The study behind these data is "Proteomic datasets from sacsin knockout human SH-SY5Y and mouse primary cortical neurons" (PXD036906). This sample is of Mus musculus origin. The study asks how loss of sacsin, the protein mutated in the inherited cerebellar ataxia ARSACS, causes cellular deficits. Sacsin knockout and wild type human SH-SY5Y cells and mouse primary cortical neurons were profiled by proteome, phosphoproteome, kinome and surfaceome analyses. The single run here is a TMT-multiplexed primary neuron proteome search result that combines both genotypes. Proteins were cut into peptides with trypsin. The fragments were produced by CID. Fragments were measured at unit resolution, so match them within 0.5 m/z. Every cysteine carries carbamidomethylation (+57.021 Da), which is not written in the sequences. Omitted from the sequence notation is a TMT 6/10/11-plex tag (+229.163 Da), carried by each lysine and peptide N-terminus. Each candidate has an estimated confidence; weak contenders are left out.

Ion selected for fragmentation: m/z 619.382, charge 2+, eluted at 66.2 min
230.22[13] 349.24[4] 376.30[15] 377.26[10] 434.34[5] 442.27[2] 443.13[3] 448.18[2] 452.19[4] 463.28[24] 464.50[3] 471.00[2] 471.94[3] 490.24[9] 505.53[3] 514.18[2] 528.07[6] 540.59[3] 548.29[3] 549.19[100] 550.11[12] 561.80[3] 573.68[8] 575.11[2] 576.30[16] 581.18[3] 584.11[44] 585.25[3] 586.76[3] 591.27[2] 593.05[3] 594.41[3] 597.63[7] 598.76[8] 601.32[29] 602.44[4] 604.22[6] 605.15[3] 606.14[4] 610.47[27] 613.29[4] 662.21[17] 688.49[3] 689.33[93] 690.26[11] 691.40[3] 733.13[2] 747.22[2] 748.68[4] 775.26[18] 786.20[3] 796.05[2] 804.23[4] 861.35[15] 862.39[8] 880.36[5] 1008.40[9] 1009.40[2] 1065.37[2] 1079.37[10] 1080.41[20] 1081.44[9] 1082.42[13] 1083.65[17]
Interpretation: FGDLISK
Probability correct: 0.99
Close rivals: none
Chemical formula: C52[13C]8H98N10[15N]2O15 | Calculated mass: 1236.7484 Da | Backbone bonds with an ion: 6 of 6 | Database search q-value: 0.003 | Protein match: Anion exchange protein 3 (Slc4a3, P16283) | Position in protein: 47-53 | Observed mass: 1236.749 Da | Order taken from the database: none
Interpreted peaks:
349.24 a1
376.30 y1
434.34 b2
463.28 y2
549.19 b3
550.11 b3 iso1
576.30 y3
610.47 precursor-H2O(2+)
662.21 b4
689.33 y4
690.26 y4 iso1
775.26 b5
861.35 y6